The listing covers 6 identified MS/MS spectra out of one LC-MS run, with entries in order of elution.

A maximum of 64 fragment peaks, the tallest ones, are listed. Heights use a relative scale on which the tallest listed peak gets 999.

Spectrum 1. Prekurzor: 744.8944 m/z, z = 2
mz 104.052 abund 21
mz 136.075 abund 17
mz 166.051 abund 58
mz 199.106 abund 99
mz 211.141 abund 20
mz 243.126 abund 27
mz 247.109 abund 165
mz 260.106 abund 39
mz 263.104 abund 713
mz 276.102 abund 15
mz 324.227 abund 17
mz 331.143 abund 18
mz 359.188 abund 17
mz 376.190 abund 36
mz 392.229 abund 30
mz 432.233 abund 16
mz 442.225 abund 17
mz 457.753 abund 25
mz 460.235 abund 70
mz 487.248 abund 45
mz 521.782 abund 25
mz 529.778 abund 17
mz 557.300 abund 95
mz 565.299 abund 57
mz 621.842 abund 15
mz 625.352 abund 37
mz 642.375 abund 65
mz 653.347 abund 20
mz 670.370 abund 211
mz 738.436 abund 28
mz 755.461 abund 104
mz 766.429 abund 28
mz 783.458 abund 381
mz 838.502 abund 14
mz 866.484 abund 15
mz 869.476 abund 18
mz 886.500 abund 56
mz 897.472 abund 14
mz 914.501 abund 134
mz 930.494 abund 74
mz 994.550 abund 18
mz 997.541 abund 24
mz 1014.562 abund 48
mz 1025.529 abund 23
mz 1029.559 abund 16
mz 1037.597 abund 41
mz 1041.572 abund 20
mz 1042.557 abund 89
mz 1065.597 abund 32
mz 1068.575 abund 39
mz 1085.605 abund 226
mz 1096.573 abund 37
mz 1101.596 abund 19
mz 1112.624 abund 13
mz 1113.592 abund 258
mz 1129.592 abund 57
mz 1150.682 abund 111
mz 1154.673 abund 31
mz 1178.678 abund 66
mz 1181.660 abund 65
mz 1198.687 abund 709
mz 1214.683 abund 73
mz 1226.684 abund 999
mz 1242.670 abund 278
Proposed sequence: RMATPLLMQALPM[+15.9949], probability 99%
Precursor mass error: +5.4 ppm | Backbone bonds with an ion: 10 of 12 | Protein: HLA class II histocompatibility antigen gamma chain (CD74, P04233) | Taxon: Homo sapiens
Fragment matches:
mz 104.052 abund 21 = immonium M
mz 136.075 abund 17 = unknown
mz 166.051 abund 58 = y1
mz 199.106 abund 99 = y2-CH4SO
mz 211.141 abund 20 = internal PL
mz 243.126 abund 27 = unknown
mz 247.109 abund 165 = unknown
mz 260.106 abund 39 = internal MQ
mz 263.104 abund 713 = y2
mz 276.102 abund 15 = unknown
mz 324.227 abund 17 = internal PLL
mz 331.143 abund 18 = internal MQA
mz 359.188 abund 17 = b3
mz 376.190 abund 36 = y3
mz 392.229 abund 30 = b7++
mz 432.233 abund 16 = a4
mz 442.225 abund 17 = b4-H2O
mz 457.753 abund 25 = b8++
mz 460.235 abund 70 = b4
mz 487.248 abund 45 = unknown
mz 521.782 abund 25 = b9++
mz 529.778 abund 17 = unknown
mz 557.300 abund 95 = b5
mz 565.299 abund 57 = unknown
mz 621.842 abund 15 = unknown
mz 625.352 abund 37 = unknown
mz 642.375 abund 65 = a6
mz 653.347 abund 20 = b6-NH3
mz 670.370 abund 211 = b6
mz 738.436 abund 28 = unknown
mz 755.461 abund 104 = a7
mz 766.429 abund 28 = b7-NH3
mz 783.458 abund 381 = b7
mz 838.502 abund 14 = unknown
mz 866.484 abund 15 = unknown
mz 869.476 abund 18 = unknown
mz 886.500 abund 56 = a8
mz 897.472 abund 14 = b8-NH3
mz 914.501 abund 134 = b8
mz 930.494 abund 74 = unknown
mz 994.550 abund 18 = unknown
mz 997.541 abund 24 = unknown
mz 1014.562 abund 48 = a9
mz 1025.529 abund 23 = b9-NH3
mz 1029.559 abund 16 = y9
mz 1037.597 abund 41 = unknown
mz 1041.572 abund 20 = unknown
mz 1042.557 abund 89 = b9
mz 1065.597 abund 32 = unknown
mz 1068.575 abund 39 = unknown
mz 1085.605 abund 226 = a10
mz 1096.573 abund 37 = b10-NH3
mz 1101.596 abund 19 = unknown
mz 1112.624 abund 13 = unknown
mz 1113.592 abund 258 = b10
mz 1129.592 abund 57 = unknown
mz 1150.682 abund 111 = unknown
mz 1154.673 abund 31 = unknown
mz 1178.678 abund 66 = unknown
mz 1181.660 abund 65 = unknown
mz 1198.687 abund 709 = a11
mz 1214.683 abund 73 = unknown
mz 1226.684 abund 999 = b11
mz 1242.670 abund 278 = unknown

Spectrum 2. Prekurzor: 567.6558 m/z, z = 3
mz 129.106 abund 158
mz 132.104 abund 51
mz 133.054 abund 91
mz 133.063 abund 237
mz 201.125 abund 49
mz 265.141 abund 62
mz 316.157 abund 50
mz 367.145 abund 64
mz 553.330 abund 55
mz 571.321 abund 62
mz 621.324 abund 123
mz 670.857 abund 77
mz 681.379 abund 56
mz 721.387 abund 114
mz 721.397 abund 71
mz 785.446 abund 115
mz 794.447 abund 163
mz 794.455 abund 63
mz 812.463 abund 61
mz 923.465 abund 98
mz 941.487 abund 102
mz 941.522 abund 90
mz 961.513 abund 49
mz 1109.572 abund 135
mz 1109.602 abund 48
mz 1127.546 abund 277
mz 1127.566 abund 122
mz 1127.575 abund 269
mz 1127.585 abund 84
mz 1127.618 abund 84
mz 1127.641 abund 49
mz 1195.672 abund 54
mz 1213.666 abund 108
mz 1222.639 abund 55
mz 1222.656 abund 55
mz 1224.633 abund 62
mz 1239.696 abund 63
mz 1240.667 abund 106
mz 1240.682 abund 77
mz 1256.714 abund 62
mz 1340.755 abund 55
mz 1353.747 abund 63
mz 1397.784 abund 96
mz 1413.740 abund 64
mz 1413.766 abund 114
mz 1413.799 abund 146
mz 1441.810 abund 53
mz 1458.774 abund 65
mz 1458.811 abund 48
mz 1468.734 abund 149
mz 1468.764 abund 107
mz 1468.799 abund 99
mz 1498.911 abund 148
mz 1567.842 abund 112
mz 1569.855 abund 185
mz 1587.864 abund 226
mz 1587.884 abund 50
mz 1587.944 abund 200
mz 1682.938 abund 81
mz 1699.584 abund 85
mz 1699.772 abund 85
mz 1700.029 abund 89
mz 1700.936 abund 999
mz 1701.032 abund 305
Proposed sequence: SDLLERLREEVTKL, probability 90%
Precursor mass error: -0.8 ppm | Backbone bonds with an ion: 6 of 13 | Protein: Low affinity immunoglobulin epsilon Fc receptor (FCER2, P06734) | Taxon: Homo sapiens
Fragment matches:
mz 129.106 abund 158 = unknown
mz 132.104 abund 51 = y1
mz 133.054 abund 91 = unknown
mz 133.063 abund 237 = unknown
mz 201.125 abund 49 = unknown
mz 265.141 abund 62 = unknown
mz 316.157 abund 50 = b3
mz 367.145 abund 64 = unknown
mz 553.330 abund 55 = unknown
mz 571.321 abund 62 = unknown
mz 621.324 abund 123 = b10++
mz 670.857 abund 77 = b11++
mz 681.379 abund 56 = unknown
mz 721.387 abund 114 = b12++
mz 721.397 abund 71 = unknown
mz 785.446 abund 115 = b13++
mz 794.447 abund 163 = unknown
mz 794.455 abund 63 = unknown
mz 812.463 abund 61 = unknown
mz 923.465 abund 98 = unknown
mz 941.487 abund 102 = unknown
mz 941.522 abund 90 = unknown
mz 961.513 abund 49 = unknown
mz 1109.572 abund 135 = unknown
mz 1109.602 abund 48 = unknown
mz 1127.546 abund 277 = unknown
mz 1127.566 abund 122 = unknown
mz 1127.575 abund 269 = unknown
mz 1127.585 abund 84 = unknown
mz 1127.618 abund 84 = unknown
mz 1127.641 abund 49 = unknown
mz 1195.672 abund 54 = unknown
mz 1213.666 abund 108 = unknown
mz 1222.639 abund 55 = unknown
mz 1222.656 abund 55 = unknown
mz 1224.633 abund 62 = b10-NH3
mz 1239.696 abund 63 = unknown
mz 1240.667 abund 106 = unknown
mz 1240.682 abund 77 = unknown
mz 1256.714 abund 62 = unknown
mz 1340.755 abund 55 = b11
mz 1353.747 abund 63 = unknown
mz 1397.784 abund 96 = unknown
mz 1413.740 abund 64 = unknown
mz 1413.766 abund 114 = unknown
mz 1413.799 abund 146 = a12
mz 1441.810 abund 53 = b12
mz 1458.774 abund 65 = unknown
mz 1458.811 abund 48 = unknown
mz 1468.734 abund 149 = unknown
mz 1468.764 abund 107 = unknown
mz 1468.799 abund 99 = unknown
mz 1498.911 abund 148 = y12
mz 1567.842 abund 112 = unknown
mz 1569.855 abund 185 = b13
mz 1587.864 abund 226 = unknown
mz 1587.884 abund 50 = unknown
mz 1587.944 abund 200 = unknown
mz 1682.938 abund 81 = unknown
mz 1699.584 abund 85 = unknown
mz 1699.772 abund 85 = unknown
mz 1700.029 abund 89 = unknown
mz 1700.936 abund 999 = unknown
mz 1701.032 abund 305 = unknown

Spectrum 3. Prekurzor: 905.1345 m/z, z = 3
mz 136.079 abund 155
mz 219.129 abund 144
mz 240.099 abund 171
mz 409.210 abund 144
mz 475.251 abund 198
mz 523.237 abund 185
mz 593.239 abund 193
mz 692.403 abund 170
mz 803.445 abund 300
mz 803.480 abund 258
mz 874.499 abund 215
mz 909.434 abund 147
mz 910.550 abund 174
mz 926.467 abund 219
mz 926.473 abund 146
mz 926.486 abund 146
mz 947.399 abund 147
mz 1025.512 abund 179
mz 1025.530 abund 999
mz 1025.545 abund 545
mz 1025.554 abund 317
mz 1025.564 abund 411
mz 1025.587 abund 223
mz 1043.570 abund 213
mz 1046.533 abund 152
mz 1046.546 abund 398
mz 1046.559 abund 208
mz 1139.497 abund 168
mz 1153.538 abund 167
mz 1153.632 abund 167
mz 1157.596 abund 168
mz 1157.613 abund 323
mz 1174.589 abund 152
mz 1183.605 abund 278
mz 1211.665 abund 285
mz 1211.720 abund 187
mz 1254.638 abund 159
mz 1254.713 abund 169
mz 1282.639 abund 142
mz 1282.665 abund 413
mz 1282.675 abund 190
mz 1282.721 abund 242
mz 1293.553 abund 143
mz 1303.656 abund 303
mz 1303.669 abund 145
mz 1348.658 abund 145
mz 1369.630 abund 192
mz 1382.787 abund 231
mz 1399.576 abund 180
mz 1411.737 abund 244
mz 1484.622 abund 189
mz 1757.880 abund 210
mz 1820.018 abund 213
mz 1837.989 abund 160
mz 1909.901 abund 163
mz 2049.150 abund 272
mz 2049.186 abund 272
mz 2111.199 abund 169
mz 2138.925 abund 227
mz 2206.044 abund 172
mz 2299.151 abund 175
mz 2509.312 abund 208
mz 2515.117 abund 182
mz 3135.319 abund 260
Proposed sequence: VPRLPEFADWAQEQGDAPAILFDK, probability 90%
Precursor mass error: +9.9 ppm | Backbone bonds with an ion: 11 of 23 | Protein: HLA class II histocompatibility antigen, DM alpha chain (HLA-DMA, P28067) | Taxon: Homo sapiens
Fragment matches:
mz 136.079 abund 155 = unknown
mz 219.129 abund 144 = unknown
mz 240.099 abund 171 = unknown
mz 409.210 abund 144 = y3
mz 475.251 abund 198 = unknown
mz 523.237 abund 185 = unknown
mz 593.239 abund 193 = unknown
mz 692.403 abund 170 = b6
mz 803.445 abund 300 = unknown
mz 803.480 abund 258 = y7
mz 874.499 abund 215 = y8
mz 909.434 abund 147 = unknown
mz 910.550 abund 174 = b8
mz 926.467 abund 219 = unknown
mz 926.473 abund 146 = unknown
mz 926.486 abund 146 = unknown
mz 947.399 abund 147 = unknown
mz 1025.512 abund 179 = unknown
mz 1025.530 abund 999 = unknown
mz 1025.545 abund 545 = b9
mz 1025.554 abund 317 = unknown
mz 1025.564 abund 411 = unknown
mz 1025.587 abund 223 = unknown
mz 1043.570 abund 213 = unknown
mz 1046.533 abund 152 = unknown
mz 1046.546 abund 398 = y10
mz 1046.559 abund 208 = unknown
mz 1139.497 abund 168 = unknown
mz 1153.538 abund 167 = unknown
mz 1153.632 abund 167 = unknown
mz 1157.596 abund 168 = y11-NH3
mz 1157.613 abund 323 = unknown
mz 1174.589 abund 152 = y11
mz 1183.605 abund 278 = unknown
mz 1211.665 abund 285 = b10
mz 1211.720 abund 187 = unknown
mz 1254.638 abund 159 = unknown
mz 1254.713 abund 169 = unknown
mz 1282.639 abund 142 = unknown
mz 1282.665 abund 413 = b11
mz 1282.675 abund 190 = unknown
mz 1282.721 abund 242 = unknown
mz 1293.553 abund 143 = unknown
mz 1303.656 abund 303 = y12
mz 1303.669 abund 145 = unknown
mz 1348.658 abund 145 = unknown
mz 1369.630 abund 192 = unknown
mz 1382.787 abund 231 = unknown
mz 1399.576 abund 180 = unknown
mz 1411.737 abund 244 = unknown
mz 1484.622 abund 189 = unknown
mz 1757.880 abund 210 = unknown
mz 1820.018 abund 213 = unknown
mz 1837.989 abund 160 = unknown
mz 1909.901 abund 163 = unknown
mz 2049.150 abund 272 = unknown
mz 2049.186 abund 272 = unknown
mz 2111.199 abund 169 = unknown
mz 2138.925 abund 227 = unknown
mz 2206.044 abund 172 = unknown
mz 2299.151 abund 175 = unknown
mz 2509.312 abund 208 = unknown
mz 2515.117 abund 182 = unknown
mz 3135.319 abund 260 = unknown

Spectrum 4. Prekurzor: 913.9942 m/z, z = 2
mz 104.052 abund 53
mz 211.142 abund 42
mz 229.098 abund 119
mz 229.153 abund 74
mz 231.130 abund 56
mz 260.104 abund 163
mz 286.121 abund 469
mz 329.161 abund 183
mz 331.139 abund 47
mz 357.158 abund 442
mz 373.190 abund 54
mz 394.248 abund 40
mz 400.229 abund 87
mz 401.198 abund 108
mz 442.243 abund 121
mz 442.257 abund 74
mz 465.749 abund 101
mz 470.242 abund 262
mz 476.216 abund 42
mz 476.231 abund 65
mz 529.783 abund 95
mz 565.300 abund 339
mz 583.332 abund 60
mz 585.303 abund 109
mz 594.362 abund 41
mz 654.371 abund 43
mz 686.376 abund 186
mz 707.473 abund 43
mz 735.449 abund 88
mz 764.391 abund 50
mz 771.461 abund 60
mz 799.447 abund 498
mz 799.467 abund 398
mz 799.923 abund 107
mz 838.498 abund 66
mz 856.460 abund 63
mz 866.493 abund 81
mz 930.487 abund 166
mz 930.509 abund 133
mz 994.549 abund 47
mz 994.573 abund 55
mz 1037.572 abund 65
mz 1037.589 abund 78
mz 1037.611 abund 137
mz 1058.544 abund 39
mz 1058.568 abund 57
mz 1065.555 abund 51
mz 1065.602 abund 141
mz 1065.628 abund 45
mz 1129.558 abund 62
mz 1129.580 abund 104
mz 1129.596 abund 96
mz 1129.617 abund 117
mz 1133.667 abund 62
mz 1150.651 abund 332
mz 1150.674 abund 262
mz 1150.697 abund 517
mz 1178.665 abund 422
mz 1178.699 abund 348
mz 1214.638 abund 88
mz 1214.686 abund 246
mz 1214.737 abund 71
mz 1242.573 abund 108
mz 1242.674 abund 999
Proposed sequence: RM[+15.9949]ATPLLMQALPMGALP, probability 99%
Precursor mass error: +6.7 ppm | Backbone bonds with an ion: 10 of 16 | Protein: HLA class II histocompatibility antigen gamma chain (CD74, P04233) | Taxon: Homo sapiens
Fragment matches:
mz 104.052 abund 53 = immonium M
mz 211.142 abund 42 = y2-H2O
mz 229.098 abund 119 = unknown
mz 229.153 abund 74 = y2
mz 231.130 abund 56 = unknown
mz 260.104 abund 163 = internal MGA
mz 286.121 abund 469 = internal PMG
mz 329.161 abund 183 = unknown
mz 331.139 abund 47 = internal MQA
mz 357.158 abund 442 = b3-H2O
mz 373.190 abund 54 = internal LMQ
mz 394.248 abund 40 = unknown
mz 400.229 abund 87 = unknown
mz 401.198 abund 108 = unknown
mz 442.243 abund 121 = unknown
mz 442.257 abund 74 = unknown
mz 465.749 abund 101 = b8++
mz 470.242 abund 262 = internal PMGAL
mz 476.216 abund 42 = unknown
mz 476.231 abund 65 = b4
mz 529.783 abund 95 = b9++
mz 565.300 abund 339 = b10++
mz 583.332 abund 60 = internal PLLMQ
mz 585.303 abund 109 = y6
mz 594.362 abund 41 = unknown
mz 654.371 abund 43 = internal PLLMQA
mz 686.376 abund 186 = b6
mz 707.473 abund 43 = unknown
mz 735.449 abund 88 = b7-CH4SO
mz 764.391 abund 50 = b14++
mz 771.461 abund 60 = a7
mz 799.447 abund 498 = b7
mz 799.467 abund 398 = unknown
mz 799.923 abund 107 = b15++
mz 838.498 abund 66 = unknown
mz 856.460 abund 63 = b16++
mz 866.493 abund 81 = b8-CH4SO
mz 930.487 abund 166 = b8
mz 930.509 abund 133 = unknown
mz 994.549 abund 47 = b9-CH4SO
mz 994.573 abund 55 = unknown
mz 1037.572 abund 65 = unknown
mz 1037.589 abund 78 = unknown
mz 1037.611 abund 137 = unknown
mz 1058.544 abund 39 = b9
mz 1058.568 abund 57 = unknown
mz 1065.555 abund 51 = unknown
mz 1065.602 abund 141 = b10-CH4SO
mz 1065.628 abund 45 = unknown
mz 1129.558 abund 62 = unknown
mz 1129.580 abund 104 = b10
mz 1129.596 abund 96 = unknown
mz 1129.617 abund 117 = unknown
mz 1133.667 abund 62 = unknown
mz 1150.651 abund 332 = unknown
mz 1150.674 abund 262 = unknown
mz 1150.697 abund 517 = unknown
mz 1178.665 abund 422 = b11-CH4SO
mz 1178.699 abund 348 = unknown
mz 1214.638 abund 88 = unknown
mz 1214.686 abund 246 = a11
mz 1214.737 abund 71 = unknown
mz 1242.573 abund 108 = unknown
mz 1242.674 abund 999 = b11

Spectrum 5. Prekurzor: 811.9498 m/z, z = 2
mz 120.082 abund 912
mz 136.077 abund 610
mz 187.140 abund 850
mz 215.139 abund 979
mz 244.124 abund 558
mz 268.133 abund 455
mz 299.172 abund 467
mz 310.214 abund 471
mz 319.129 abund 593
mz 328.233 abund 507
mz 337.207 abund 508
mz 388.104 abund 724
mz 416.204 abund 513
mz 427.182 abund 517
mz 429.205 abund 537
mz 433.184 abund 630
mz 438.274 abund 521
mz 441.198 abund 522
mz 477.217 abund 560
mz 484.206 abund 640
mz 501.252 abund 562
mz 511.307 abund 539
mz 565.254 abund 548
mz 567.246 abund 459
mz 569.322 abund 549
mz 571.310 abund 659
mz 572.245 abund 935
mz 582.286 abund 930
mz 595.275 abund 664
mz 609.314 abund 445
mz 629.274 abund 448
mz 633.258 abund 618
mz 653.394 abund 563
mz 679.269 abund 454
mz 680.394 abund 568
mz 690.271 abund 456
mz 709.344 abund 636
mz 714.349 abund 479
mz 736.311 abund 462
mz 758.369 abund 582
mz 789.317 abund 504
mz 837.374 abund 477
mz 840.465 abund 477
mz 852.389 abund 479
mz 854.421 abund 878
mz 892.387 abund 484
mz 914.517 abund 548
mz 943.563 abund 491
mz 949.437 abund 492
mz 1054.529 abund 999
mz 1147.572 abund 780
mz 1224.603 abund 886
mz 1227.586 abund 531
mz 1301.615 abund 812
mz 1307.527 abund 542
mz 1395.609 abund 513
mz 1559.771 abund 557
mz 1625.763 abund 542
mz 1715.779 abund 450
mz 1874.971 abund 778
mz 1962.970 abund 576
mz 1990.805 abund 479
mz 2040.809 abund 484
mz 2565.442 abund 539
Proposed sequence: LTLAGLGTQQAREPPA, probability 90%
Precursor mass error: +3.9 ppm | Backbone bonds with an ion: 5 of 15 | Protein: Transient receptor potential cation channel subfamily M member 5 (TRPM5, Q9NZQ8) | Taxon: Homo sapiens
Fragment matches:
mz 120.082 abund 912 = unknown
mz 136.077 abund 610 = unknown
mz 187.140 abund 850 = a2
mz 215.139 abund 979 = b2
mz 244.124 abund 558 = unknown
mz 268.133 abund 455 = unknown
mz 299.172 abund 467 = unknown
mz 310.214 abund 471 = b3-H2O
mz 319.129 abund 593 = unknown
mz 328.233 abund 507 = b3
mz 337.207 abund 508 = unknown
mz 388.104 abund 724 = unknown
mz 416.204 abund 513 = unknown
mz 427.182 abund 517 = unknown
mz 429.205 abund 537 = unknown
mz 433.184 abund 630 = unknown
mz 438.274 abund 521 = b5-H2O
mz 441.198 abund 522 = unknown
mz 477.217 abund 560 = unknown
mz 484.206 abund 640 = unknown
mz 501.252 abund 562 = unknown
mz 511.307 abund 539 = unknown
mz 565.254 abund 548 = unknown
mz 567.246 abund 459 = unknown
mz 569.322 abund 549 = y5
mz 571.310 abund 659 = unknown
mz 572.245 abund 935 = unknown
mz 582.286 abund 930 = unknown
mz 595.275 abund 664 = unknown
mz 609.314 abund 445 = unknown
mz 629.274 abund 448 = unknown
mz 633.258 abund 618 = unknown
mz 653.394 abund 563 = unknown
mz 679.269 abund 454 = unknown
mz 680.394 abund 568 = unknown
mz 690.271 abund 456 = unknown
mz 709.344 abund 636 = unknown
mz 714.349 abund 479 = unknown
mz 736.311 abund 462 = unknown
mz 758.369 abund 582 = unknown
mz 789.317 abund 504 = unknown
mz 837.374 abund 477 = unknown
mz 840.465 abund 477 = unknown
mz 852.389 abund 479 = unknown
mz 854.421 abund 878 = unknown
mz 892.387 abund 484 = unknown
mz 914.517 abund 548 = unknown
mz 943.563 abund 491 = unknown
mz 949.437 abund 492 = unknown
mz 1054.529 abund 999 = y10
mz 1147.572 abund 780 = unknown
mz 1224.603 abund 886 = y12
mz 1227.586 abund 531 = unknown
mz 1301.615 abund 812 = unknown
mz 1307.527 abund 542 = unknown
mz 1395.609 abund 513 = unknown
mz 1559.771 abund 557 = unknown
mz 1625.763 abund 542 = unknown
mz 1715.779 abund 450 = unknown
mz 1874.971 abund 778 = unknown
mz 1962.970 abund 576 = unknown
mz 1990.805 abund 479 = unknown
mz 2040.809 abund 484 = unknown
mz 2565.442 abund 539 = unknown

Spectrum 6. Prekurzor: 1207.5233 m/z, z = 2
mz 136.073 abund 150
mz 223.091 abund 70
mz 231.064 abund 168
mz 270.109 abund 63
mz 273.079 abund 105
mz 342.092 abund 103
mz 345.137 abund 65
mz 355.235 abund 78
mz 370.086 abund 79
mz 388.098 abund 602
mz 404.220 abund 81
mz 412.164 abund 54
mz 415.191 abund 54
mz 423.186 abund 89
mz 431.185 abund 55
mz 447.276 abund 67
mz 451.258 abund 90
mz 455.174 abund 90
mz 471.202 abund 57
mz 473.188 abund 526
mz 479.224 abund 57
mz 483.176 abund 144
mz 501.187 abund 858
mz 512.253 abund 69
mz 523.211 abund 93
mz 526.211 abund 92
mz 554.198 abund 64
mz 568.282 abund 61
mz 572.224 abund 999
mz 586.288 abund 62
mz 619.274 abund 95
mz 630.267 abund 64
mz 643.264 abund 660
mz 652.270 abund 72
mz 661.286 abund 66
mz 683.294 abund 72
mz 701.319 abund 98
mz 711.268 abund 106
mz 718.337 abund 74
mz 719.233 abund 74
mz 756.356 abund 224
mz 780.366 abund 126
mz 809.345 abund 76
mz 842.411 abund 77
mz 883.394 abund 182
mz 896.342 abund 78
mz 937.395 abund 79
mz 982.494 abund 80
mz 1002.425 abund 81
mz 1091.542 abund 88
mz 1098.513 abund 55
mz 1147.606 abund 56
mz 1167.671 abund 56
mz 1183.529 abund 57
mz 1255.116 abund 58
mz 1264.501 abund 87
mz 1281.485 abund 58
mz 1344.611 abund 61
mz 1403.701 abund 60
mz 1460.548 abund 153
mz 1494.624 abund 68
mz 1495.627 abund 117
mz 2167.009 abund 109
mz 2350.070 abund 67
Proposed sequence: [+42.0106]-DDDIAALVVDNGSGM[+15.9949]CKAGFAGDD, probability 90%
Precursor mass error: +11.2 ppm | Backbone bonds with an ion: 11 of 23 | Protein: Actin, cytoplasmic 1 (ACTB, P60709) | Taxon: Homo sapiens
Fragment matches:
mz 136.073 abund 150 = unknown
mz 223.091 abund 70 = unknown
mz 231.064 abund 168 = y2-H2O
mz 270.109 abund 63 = unknown
mz 273.079 abund 105 = b2
mz 342.092 abund 103 = unknown
mz 345.137 abund 65 = unknown
mz 355.235 abund 78 = internal AALV
mz 370.086 abund 79 = b3-H2O
mz 388.098 abund 602 = b3
mz 404.220 abund 81 = unknown
mz 412.164 abund 54 = unknown
mz 415.191 abund 54 = internal DDIA
mz 423.186 abund 89 = unknown
mz 431.185 abund 55 = unknown
mz 447.276 abund 67 = unknown
mz 451.258 abund 90 = unknown
mz 455.174 abund 90 = unknown
mz 471.202 abund 57 = unknown
mz 473.188 abund 526 = a4
mz 479.224 abund 57 = unknown
mz 483.176 abund 144 = b4-H2O
mz 501.187 abund 858 = b4
mz 512.253 abund 69 = unknown
mz 523.211 abund 93 = unknown
mz 526.211 abund 92 = unknown
mz 554.198 abund 64 = b5-H2O
mz 568.282 abund 61 = unknown
mz 572.224 abund 999 = b5
mz 586.288 abund 62 = unknown
mz 619.274 abund 95 = unknown
mz 630.267 abund 64 = unknown
mz 643.264 abund 660 = b6
mz 652.270 abund 72 = y7
mz 661.286 abund 66 = unknown
mz 683.294 abund 72 = unknown
mz 701.319 abund 98 = unknown
mz 711.268 abund 106 = unknown
mz 718.337 abund 74 = unknown
mz 719.233 abund 74 = unknown
mz 756.356 abund 224 = b7
mz 780.366 abund 126 = y8
mz 809.345 abund 76 = unknown
mz 842.411 abund 77 = unknown
mz 883.394 abund 182 = y9
mz 896.342 abund 78 = unknown
mz 937.395 abund 79 = b19-NH3++
mz 982.494 abund 80 = unknown
mz 1002.425 abund 81 = unknown
mz 1091.542 abund 88 = unknown
mz 1098.513 abund 55 = unknown
mz 1147.606 abund 56 = unknown
mz 1167.671 abund 56 = unknown
mz 1183.529 abund 57 = b11
mz 1255.116 abund 58 = unknown
mz 1264.501 abund 87 = unknown
mz 1281.485 abund 58 = unknown
mz 1344.611 abund 61 = unknown
mz 1403.701 abund 60 = unknown
mz 1460.548 abund 153 = y15
mz 1494.624 abund 68 = unknown
mz 1495.627 abund 117 = y16-CH4SO
mz 2167.009 abund 109 = unknown
mz 2350.070 abund 67 = unknown

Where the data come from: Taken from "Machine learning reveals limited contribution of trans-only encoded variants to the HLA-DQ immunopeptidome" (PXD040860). The specimen is from Homo sapiens. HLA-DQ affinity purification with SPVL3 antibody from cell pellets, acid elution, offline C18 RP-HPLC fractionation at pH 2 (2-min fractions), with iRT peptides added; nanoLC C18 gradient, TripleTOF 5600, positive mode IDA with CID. Conditions of this sample: run type: fraction series; strain: IHW09023; material: HLA-homozygous B lymphoblastoid cells; medium: RPMI with 15% fetal bovine serum and sodium pyruvate; extract: HLA-DQ-bound peptides (SPVL3 antibody affinity eluate); fraction: RP-HPLC fraction 26. The peptides under study were measured in the absence of a protease digestion step. Mass spectrometer: TripleTOF 5600.